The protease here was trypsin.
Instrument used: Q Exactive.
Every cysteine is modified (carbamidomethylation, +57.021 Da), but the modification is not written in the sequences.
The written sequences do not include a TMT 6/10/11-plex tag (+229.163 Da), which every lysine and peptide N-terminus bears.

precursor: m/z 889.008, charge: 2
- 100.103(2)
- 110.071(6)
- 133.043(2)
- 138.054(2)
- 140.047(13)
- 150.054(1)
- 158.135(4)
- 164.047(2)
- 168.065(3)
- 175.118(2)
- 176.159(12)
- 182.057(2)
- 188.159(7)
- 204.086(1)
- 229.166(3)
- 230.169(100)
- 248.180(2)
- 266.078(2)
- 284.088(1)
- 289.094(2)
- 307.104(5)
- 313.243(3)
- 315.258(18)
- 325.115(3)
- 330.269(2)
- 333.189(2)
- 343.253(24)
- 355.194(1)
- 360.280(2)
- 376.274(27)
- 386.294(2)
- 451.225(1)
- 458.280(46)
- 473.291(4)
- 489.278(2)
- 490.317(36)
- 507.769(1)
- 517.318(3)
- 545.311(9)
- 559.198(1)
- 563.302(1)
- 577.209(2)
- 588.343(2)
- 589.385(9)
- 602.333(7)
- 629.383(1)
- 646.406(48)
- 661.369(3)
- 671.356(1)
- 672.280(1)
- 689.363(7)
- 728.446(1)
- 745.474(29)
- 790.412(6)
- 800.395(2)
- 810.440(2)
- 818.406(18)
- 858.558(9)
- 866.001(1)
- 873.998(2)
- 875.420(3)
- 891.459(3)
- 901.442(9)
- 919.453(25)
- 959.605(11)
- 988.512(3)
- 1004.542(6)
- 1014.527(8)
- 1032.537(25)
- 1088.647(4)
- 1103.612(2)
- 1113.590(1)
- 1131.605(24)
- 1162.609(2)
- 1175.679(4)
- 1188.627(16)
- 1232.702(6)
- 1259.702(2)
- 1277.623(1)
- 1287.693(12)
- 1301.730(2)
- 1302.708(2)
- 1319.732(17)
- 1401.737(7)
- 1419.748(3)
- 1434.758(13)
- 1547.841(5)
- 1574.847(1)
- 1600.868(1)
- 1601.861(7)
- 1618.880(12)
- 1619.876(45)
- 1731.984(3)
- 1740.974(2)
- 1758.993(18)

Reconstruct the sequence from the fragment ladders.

Neutral mass 1776.001 Da (precursor m/z 889.008, 2+).

y series (read from the C-terminus; start 19.018, water plus a proton):
y1 376.274: +357.256 = K(+229.16)
y2 490.317: +114.043 = N
y3 589.385: +99.068 = V
y4 646.406: +57.021 = G
y5 745.474: +99.068 = V
y6 858.558: +113.084 = L/I
y7 959.605: +101.047 = T
y8 1088.647: +129.042 = E
y9 1175.679: +87.032 = S
y10 1232.702: +57.023 = G
y11 1319.732: +87.030 = S
y12 1434.758: +115.026 = D
What is left from the last y ion to MH+: 342.25 = L/I with the terminal +229.16

Reading the b ions from the N-terminus, with a proton (1.007) as the start:
b1 343.253: +342.246 = L/I with the terminal +229.16
b2 458.280: +115.027 = D
b3 545.311: +87.031 = S
b4 602.333: +57.022 = G
b5 689.363: +87.030 = S
b6 818.406: +129.043 = E
b7 919.453: +101.047 = T
b8 1032.537: +113.084 = L/I
b9 1131.605: +99.068 = V
b10 1188.627: +57.022 = G
b11 1287.693: +99.066 = V
b12 1401.737: +114.044 = N
Gap from the last b ion to MH+ - H2O: 357.26 = K(+229.16)

Result: IDSGSETIVGVNK, 1776.003 Da (calculated). The mass differences alone cannot distinguish L from I.

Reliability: almost certain, 99%
Identified fragments: y1 (376.27) | y2 (490.32) | y3 (589.39) | y4 (646.41) | y5 (745.47) | y6 (858.56) | y7 (959.61) | y8 (1088.65) | y9 (1175.68) | y9++ (588.34) | y10 (1232.70) | y11 (1319.73) | y12 (1434.76) | b1 (343.25) | b2 (458.28) | b3 (545.31) | b4 (602.33) | b5 (689.36) | b6 (818.41) | b7 (919.45) | b8 (1032.54) | b9 (1131.61) | b10 (1188.63) | b11 (1287.69) | b12 (1401.74) | y2-NH3 (473.29) | y4-NH3 (629.38) | y5-NH3 (728.45) | y11-H2O (1301.73) | y11-NH3 (1302.71) | b5-H2O (671.36) | b6-H2O (800.40) | b7-H2O (901.44) | b8-H2O (1014.53) | b9-H2O (1113.59) | a1 (315.26) | a3 (517.32) | a5 (661.37) | a6 (790.41) | a7 (891.46) | a8 (1004.54) | a9 (1103.61) | a11 (1259.70) | cleaved tag (230.17)